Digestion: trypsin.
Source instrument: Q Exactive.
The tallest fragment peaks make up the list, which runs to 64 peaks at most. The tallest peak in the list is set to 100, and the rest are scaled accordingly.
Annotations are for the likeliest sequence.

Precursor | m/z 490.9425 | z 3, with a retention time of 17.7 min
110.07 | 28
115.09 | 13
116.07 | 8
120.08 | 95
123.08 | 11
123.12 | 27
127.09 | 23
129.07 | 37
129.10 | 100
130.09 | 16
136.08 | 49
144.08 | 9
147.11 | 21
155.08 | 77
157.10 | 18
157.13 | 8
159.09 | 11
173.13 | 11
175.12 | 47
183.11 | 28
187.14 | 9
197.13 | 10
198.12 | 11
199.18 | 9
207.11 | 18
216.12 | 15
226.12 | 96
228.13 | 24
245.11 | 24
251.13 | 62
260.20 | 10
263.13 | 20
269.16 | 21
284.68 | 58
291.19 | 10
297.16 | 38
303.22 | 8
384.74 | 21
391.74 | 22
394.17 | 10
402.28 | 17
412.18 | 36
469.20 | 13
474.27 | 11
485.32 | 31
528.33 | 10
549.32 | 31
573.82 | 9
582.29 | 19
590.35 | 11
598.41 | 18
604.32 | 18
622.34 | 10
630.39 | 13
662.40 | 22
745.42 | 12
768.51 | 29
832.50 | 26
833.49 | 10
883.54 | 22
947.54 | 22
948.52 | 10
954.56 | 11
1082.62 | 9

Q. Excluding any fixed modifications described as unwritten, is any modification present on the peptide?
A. Yes. The peptide carries the following: deamidation on N8 and oxidation on M12.

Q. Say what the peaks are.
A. 147.11 is y1 +K; 303.22 is y2 +R; 402.28 is y3 +V; 549.32 is y4 +M(+15.99); 662.40 is y5 +I; 832.50 is y7 +GL; 947.54 is y8 +N(+0.98); 474.27 is y8(2+); 573.82 is y11(2+) +GAA; 622.34 is y12(2+) +P; 129.07 is b2 +GA; 228.13 is b3 +V; 129.10 is y1-18; 130.09 is y1-17; 485.32 is y4-64; 598.41 is y5-64; 768.51 is y7-64; 883.54 is y8-64; 590.35 is y12-64(2+)

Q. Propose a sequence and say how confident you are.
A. GAVPGAAN(+0.98)GLIM(+15.99)VRK 95%

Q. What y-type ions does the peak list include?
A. y1, y2, y3, y4, y5, y7, y8, y11 and y12.

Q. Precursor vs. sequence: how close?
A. Theoretical m/z = 490.9414, thus error = +2.2 ppm.